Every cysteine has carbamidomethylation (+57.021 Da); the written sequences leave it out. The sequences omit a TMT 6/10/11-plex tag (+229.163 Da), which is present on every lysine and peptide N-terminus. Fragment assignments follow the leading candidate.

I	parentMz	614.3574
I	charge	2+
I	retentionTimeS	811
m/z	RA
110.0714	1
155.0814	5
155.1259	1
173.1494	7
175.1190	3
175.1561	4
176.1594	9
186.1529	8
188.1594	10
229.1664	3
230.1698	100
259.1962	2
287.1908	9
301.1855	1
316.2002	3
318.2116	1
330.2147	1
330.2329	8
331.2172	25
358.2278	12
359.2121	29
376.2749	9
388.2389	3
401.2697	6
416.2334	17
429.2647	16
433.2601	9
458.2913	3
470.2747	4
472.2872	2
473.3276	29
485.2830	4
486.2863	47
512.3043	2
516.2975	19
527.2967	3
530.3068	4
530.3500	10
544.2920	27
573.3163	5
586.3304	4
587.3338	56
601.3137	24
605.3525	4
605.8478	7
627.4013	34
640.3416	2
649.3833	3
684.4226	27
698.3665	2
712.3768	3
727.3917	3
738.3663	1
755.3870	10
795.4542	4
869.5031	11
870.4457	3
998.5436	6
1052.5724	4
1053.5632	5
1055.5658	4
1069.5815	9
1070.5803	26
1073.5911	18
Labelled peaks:
  376.2749 y1 +K
  473.3276 y2 +P
  530.3500 y3 +G
  627.4013 y4 +P
  684.4226 y5 +G
  869.5031 y7 +GQ
  359.2121 b1 +E
  416.2334 b2 +G
  544.2920 b3 +Q
  601.3137 b4 +G
  698.3665 b5 +P
  755.3870 b6 +G
  795.4542 y6-NH3
  738.3663 b6-NH3
  331.2172 a1
  388.2389 a2
  516.2975 a3
  573.3163 a4
  727.3917 a6
  605.3525 p-H2O^2
  605.8478 p-NH3^2
  230.1698 tag ion
Call: EGQGPGPK
Confidence in the match: 99%
Calculated monoisotopic mass: 1226.7025 Da | Precursor error: -1.8 ppm | Share of listed intensity explained: 55% | Backbone bonds with an ion: 7 of 7 | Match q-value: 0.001 | Organism: Homo sapiens

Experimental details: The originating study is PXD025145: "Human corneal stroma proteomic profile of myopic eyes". The analysed material came from Homo sapiens. The sample: run type: fraction series; material: corneal stroma tissue (surgical lenticule); clinical group: myopia; tmt channels: low myopia (3 pools) and high myopia (3 pools); fraction: fraction 5. Protein cleavage by trypsin. Measured on Q Exactive (HCD).